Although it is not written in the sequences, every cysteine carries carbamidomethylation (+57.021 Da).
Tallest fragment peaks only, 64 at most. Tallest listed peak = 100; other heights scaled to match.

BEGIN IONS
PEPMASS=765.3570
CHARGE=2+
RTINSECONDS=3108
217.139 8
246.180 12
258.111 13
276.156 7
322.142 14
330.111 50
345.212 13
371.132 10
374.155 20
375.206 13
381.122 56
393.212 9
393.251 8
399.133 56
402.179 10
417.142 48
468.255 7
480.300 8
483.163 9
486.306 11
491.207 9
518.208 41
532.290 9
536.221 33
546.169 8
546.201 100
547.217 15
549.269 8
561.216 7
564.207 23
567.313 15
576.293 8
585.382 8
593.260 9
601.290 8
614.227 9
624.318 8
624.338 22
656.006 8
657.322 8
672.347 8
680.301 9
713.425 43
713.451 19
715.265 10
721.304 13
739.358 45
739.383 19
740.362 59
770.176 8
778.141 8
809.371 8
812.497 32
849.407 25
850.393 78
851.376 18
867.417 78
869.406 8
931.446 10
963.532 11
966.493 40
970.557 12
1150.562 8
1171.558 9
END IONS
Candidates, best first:
1) (pyro)-QMSSFVQDGSSFVK | high
Modifications: cyclisation to pyroglutamate on the N-terminus; Share of listed intensity explained: 46%; Backbone bonds with an ion: 9 of 13; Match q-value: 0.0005
Peak assignments: 246.18 = y2, 330.11 = b3, 393.25 = y3, 399.13 = b4-18, 417.14 = b4, 546.20 = b5-18, 564.21 = b5, 567.31 = y5, 624.34 = y6, 739.36 = y7, 849.41 = y8-18, 850.39 = y8-17, 867.42 = y8, 966.49 = y9

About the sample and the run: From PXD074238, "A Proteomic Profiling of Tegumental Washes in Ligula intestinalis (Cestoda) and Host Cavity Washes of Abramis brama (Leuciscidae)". Washes in PBS with protease inhibitors; SDS lysis, TCEP reduction, chloroacetamide alkylation, S-Trap trypsin digestion; nano-LC on Aurora C18 column, 70-min gradient; timsTOF Pro positive-mode DDA-PASEF. The sample: extract: PBS wash with protease inhibitors. Protease used: trypsin. Measured on timsTOF Pro.